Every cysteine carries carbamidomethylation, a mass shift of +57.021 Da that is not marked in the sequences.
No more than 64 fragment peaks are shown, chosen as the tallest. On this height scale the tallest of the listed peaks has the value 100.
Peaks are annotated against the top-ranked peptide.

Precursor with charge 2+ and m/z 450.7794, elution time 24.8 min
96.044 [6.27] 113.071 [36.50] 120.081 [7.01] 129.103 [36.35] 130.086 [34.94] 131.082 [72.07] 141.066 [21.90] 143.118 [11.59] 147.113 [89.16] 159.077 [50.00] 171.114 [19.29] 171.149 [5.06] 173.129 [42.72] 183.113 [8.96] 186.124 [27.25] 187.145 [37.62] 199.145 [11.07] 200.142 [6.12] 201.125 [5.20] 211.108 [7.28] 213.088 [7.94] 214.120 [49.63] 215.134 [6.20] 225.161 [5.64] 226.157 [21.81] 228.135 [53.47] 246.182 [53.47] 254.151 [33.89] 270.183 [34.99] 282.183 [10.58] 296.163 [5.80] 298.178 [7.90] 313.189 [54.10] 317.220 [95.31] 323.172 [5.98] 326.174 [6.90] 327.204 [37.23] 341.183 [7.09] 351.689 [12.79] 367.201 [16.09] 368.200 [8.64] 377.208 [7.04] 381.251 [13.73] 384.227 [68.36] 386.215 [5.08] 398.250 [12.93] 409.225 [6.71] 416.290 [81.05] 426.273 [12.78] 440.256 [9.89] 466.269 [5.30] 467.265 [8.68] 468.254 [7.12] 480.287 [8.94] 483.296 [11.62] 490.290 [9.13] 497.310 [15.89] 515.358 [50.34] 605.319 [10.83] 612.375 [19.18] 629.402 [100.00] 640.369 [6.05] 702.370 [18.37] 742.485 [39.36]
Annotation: 147.113 y1, 246.182 y2, 317.220 y3, 416.290 y4, 515.358 y5, 629.402 y6, 742.485 y7, 159.077 b2, 129.103 y1-H2O, 130.086 y1-NH3, 612.375 y6-NH3, 141.066 b2-H2O, 254.151 b3-H2O, 467.265 b5-H2O, 131.082 a2, 143.118 internal VA-CO, 171.114 internal VA, 171.149 internal VV-CO, 186.124 internal NV-CO, 199.145 internal VV, 200.142 internal LN-CO, 214.120 internal NV, 228.135 internal LN, 270.183 internal VVA, 313.189 internal NVV, 327.204 internal LNV, 384.227 internal NVVA, 426.273 internal LNVV
First choice: GTLNVVAVK
Reliability: confident, 99%
Runners-up: nothing close
Mods: none
Chemical formula: C40H73N11O12
Calculated mass: 899.5440 Da
Mass error: +0.3 ppm
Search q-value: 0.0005
Protein's organism: Fusobacterium nucleatum
Order taken from the database: G1-T2

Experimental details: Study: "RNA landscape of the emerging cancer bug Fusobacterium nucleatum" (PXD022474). The sample was obtained from Fusobacterium nucleatum subsp. nucleatum ATCC 23726. Enzyme used for proteolysis: trypsin. MS2 spectra: HCD, acquired on Orbitrap Fusion.